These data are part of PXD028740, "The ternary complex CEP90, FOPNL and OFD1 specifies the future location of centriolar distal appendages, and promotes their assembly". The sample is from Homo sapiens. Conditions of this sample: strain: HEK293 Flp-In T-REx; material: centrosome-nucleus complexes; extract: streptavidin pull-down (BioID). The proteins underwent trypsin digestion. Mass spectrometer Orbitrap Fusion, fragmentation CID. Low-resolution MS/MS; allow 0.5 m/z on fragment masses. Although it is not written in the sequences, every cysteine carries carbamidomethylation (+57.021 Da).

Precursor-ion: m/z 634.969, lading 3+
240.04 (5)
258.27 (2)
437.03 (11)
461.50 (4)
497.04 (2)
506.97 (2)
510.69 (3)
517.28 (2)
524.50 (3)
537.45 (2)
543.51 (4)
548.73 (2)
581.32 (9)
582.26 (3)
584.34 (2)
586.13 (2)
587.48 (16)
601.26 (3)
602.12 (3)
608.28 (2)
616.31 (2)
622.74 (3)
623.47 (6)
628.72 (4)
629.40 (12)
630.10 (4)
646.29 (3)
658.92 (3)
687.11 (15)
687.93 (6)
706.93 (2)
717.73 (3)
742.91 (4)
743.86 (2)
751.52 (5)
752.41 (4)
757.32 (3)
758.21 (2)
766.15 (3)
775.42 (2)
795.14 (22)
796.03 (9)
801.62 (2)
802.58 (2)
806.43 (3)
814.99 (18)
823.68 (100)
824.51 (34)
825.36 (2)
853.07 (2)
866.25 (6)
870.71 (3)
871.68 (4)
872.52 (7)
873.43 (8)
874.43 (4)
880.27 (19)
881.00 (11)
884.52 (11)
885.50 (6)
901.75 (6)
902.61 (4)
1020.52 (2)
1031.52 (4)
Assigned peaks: 437.03 y(7)(2+), 517.28 y(4), 646.29 y(5), 687.11 y(12)(2+), 751.52 y(13)(2+), 775.42 y(6), 795.14 y(14)(2+), 823.68 y(15)(2+), 872.52 y(7), 880.27 y(16)(2+), 884.52 b(10)-18, 1031.52 b(11)
Proposed peptides:
* GSLGSQ[Deamidated]GAKDEPEEELQK 90%
Formula: C78H127N21O34
Theoretical neutral mass: 1901.8854 Da
Share of listed intensity explained: 44%
Protein: Treacle protein (TCOF1, Q13428)
Species: Homo sapiens